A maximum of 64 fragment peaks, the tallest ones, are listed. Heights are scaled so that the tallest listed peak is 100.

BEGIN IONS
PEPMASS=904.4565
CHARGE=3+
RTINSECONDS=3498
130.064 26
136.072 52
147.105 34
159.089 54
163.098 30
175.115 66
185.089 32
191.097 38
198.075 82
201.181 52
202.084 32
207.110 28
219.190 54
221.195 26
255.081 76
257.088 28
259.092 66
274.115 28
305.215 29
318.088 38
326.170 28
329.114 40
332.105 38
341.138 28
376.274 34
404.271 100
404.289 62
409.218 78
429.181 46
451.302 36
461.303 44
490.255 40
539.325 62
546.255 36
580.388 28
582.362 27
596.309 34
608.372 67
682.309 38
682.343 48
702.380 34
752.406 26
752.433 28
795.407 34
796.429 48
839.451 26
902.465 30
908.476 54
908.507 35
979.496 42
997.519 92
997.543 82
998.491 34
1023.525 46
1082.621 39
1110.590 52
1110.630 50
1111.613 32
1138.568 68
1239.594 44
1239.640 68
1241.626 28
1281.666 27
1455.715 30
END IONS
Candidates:
1) (+304.21)-VGFSGSTGLFSQTN(+0.98)DILSWSFR, 0.98
Calculated mass: 2710.3546 Da
Mass error: -2.5 ppm
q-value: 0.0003
Neutral mass: 2710.348 Da
Residues whose order the peaks leave open: S4-G5, T7-G8, F10-Q12, S18-W19, S20-R22
Peak labels: 159.089 = imm. W | 305.215 = cleaved tag | 404.289 = b1 | 409.218 = y3 | 461.303 = b2 | 580.388 = a3 | 608.372 = b3 | 682.343 = y5 | 752.433 = b5 | 795.407 = y6 | 839.451 = b6 | 908.507 = y7 | 979.496 = b8-18 | 997.519 = b8 | 1023.525 = y8 | 1082.621 = a9 | 1110.590 = b9 | 1138.568 = y9 | 1239.594 = y10 | 1455.715 = b12-17

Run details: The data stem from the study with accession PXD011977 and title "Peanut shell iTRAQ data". Organism: Arachis hypogaea. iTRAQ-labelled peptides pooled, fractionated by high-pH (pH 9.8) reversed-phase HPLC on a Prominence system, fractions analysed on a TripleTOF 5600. Sample conditions: run type: fraction series; material: shell; extract: high-pH reversed-phase peptide fraction; itraq channels: mixed treatment conditions. The protein sample was treated with trypsin for digestion. The spectra were recorded on TripleTOF 5600.